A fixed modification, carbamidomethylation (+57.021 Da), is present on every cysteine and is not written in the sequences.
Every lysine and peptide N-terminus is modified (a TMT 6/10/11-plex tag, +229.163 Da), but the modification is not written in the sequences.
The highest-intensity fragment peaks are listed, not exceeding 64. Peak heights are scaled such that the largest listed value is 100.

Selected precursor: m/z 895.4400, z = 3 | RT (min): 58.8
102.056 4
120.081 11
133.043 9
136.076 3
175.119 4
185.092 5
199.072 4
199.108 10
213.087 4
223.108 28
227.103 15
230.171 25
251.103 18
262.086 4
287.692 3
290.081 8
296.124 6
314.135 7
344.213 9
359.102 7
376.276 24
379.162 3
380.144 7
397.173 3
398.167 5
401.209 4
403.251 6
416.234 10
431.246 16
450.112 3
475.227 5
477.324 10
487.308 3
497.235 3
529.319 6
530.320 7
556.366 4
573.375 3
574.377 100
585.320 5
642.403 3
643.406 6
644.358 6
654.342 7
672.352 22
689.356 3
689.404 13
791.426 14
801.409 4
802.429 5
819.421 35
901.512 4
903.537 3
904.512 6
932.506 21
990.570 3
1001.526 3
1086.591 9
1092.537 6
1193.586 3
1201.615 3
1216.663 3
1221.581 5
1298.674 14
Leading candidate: NSPGSFICECSPESTLDPTK
Probability: 99%
Theoretical neutral mass: 2683.2875 Da
Precursor mass error: +4.0 ppm
Bonds covered: 15 of 19
Residues the ladder does not order: P3-G4, C10-S11, P12-E13, T15-L16
Ion assignments:
102.06 imm. E
120.08 imm. F
133.04 imm. C(cam)
185.09 int(SP)
199.11 int(PT)
213.09 int(DP)
227.10 int(PE)
230.17 tag ion
262.09 int(CE-CO)
287.69 y3(2+)
290.08 int(CE)
296.12 int(SPE-H2O)
314.14 int(SPE)
344.21 b1
376.28 y1
403.25 a2
431.25 b2
450.11 int(CEC)
477.32 y2
556.37 y3-H2O
574.38 y3
585.32 b4
644.36 a5
654.34 b5-H2O
672.35 b5
689.40 y4
791.43 a6
801.41 b6-H2O
819.42 b6
903.54 y6
904.51 a7
932.51 b7
990.57 y7
1092.54 b8
1193.59 a9
1216.66 y9
1221.58 b9

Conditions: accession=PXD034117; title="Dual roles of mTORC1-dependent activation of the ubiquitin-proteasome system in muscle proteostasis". Taxon: Mus musculus. Conditions of this sample: material: skeletal muscle. The sample was digested using trypsin. Instrument used: Q Exactive HF.